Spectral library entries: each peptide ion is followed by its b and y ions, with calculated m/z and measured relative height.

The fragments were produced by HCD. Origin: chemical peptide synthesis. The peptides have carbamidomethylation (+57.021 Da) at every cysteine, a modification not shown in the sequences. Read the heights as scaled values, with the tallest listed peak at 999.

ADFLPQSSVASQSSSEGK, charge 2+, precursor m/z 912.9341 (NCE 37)
```text
(147.113,87) [y1]
(187.071,270) [b2]
(204.134,265) [y2]
(333.177,86) [y3]
(334.140,999) [b3]
(420.209,205) [y4]
(447.224,34) [b4]
(507.241,255) [y5]
(594.273,460) [y6]
(689.826,104) [y14^2]
(722.332,159) [y7]
(809.364,574) [y8]
(877.416,31) [y17^2]
(880.401,635) [y9]
(979.469,175) [y10]
(1066.501,202) [y11]
(1153.533,517) [y12]
(1281.592,85) [y13]
(1378.645,529) [y14]
```

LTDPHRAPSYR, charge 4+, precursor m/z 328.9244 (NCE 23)
```text
(175.119,17) [y1]
(215.139,10) [b2]
(261.637,9) [y4^2]
(296.160,27) [y7^3]
(296.828,6) [b8^3]
(328.510,999) [y8^3]
(330.166,36) [b3]
(366.853,29) [y9^3]
(375.206,46) [y6^2]
(400.535,121) [y10^3]
(425.214,11) [y3]
(443.736,295) [y7^2]
(444.738,35) [b8^2]
(492.262,347) [y8^2]
(522.267,25) [y4]
(549.776,16) [y9^2]
(593.304,6) [y5]
```

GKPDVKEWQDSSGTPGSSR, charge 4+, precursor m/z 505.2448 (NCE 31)
```text
(175.119,41) [y1]
(186.124,290) [b2]
(252.132,999) [y5^2]
(262.151,19) [y2]
(331.167,12) [y7^2]
(349.183,89) [y3]
(398.203,37) [b4]
(406.204,533) [y4]
(497.272,42) [b5]
(503.257,787) [y5]
(505.907,12) [b14^3]
(592.291,39) [b10^2]
(604.305,13) [y6]
(615.287,28) [b18^3]
(635.807,17) [b11^2]
(661.326,26) [y7]
(707.833,79) [b13^2]
(748.358,20) [y8]
(758.357,26) [b14^2]
```